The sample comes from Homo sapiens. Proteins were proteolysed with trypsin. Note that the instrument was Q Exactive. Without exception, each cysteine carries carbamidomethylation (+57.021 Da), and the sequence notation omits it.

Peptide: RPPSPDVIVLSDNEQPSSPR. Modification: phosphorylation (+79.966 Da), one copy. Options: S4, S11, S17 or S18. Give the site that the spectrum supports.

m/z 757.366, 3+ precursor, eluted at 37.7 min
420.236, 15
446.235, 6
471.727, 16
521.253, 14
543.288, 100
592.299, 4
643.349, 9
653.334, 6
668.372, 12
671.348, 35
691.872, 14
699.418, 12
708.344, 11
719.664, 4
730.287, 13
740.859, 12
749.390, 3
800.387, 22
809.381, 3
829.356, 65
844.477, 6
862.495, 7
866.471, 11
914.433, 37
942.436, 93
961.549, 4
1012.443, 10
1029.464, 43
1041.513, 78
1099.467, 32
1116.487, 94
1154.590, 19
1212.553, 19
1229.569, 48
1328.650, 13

The modification is on S4: RPPS[Phospho]PDVIVLSDNEQPSSPR. The ion evidence from b8 at 942.436, b9 at 1041.513 and y10 at 1116.487 matches a modified S4 and not a modification on S11. Modification at S4 explains y5 at 543.288, b8 at 942.436 and y10 at 1116.487; modification at S17 does not. Localization to S4 is in line with y5 at 543.288, b8 at 942.436 and y10 at 1116.487; localization to S18 is not.

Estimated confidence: 0.99
Peaks accounted for:
- 420.236: b4-H3PO4
- 446.235: y4
- 471.727: b8++
- 521.253: b9++
- 543.288: y5
- 653.334: y6-H2O
- 671.348: y6
- 730.287: b6
- 800.387: y7
- 829.356: b7
- 844.477: b8-H3PO4
- 914.433: y8
- 942.436: b8
- 1012.443: y9-NH3
- 1029.464: y9
- 1041.513: b9
- 1099.467: y10-NH3
- 1116.487: y10
- 1154.590: b10
- 1212.553: y11-NH3
- 1229.569: y11
- 1328.650: y12